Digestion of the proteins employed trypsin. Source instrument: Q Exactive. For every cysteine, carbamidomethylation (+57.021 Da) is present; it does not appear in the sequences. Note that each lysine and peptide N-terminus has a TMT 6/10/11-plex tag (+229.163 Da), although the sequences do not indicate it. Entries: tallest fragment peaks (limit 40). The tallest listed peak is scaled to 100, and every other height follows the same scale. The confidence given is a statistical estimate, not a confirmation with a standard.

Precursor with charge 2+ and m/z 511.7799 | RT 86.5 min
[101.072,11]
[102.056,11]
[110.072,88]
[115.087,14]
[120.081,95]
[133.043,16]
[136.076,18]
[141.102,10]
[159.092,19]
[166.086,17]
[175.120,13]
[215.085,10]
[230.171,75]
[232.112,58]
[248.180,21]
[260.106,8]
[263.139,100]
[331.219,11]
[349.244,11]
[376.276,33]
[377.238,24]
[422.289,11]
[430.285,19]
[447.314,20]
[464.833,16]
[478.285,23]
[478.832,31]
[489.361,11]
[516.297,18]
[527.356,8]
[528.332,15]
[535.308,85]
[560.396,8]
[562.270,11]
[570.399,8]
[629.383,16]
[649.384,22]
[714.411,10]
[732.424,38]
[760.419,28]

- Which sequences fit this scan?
  FTGPQPF
Match confidence: 95%
Also possible: none

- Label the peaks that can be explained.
    101.072 immonium Q
  120.081 immonium F
  166.086 y(1)
  230.171 tag ion
  263.139 y(2)
  349.244 a(1)
  377.238 b(1)
  478.285 b(2)
  535.308 b(3)
  732.424 a(5)
  760.419 b(5)

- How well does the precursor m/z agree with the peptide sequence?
  The m/z should be 511.7791 in theory, so the error is +1.6 ppm.

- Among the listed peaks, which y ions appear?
  y1 and y2.

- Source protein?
  Thrombospondin 1 (THBS1, A0ABI7YQD1), residues 624 to 630.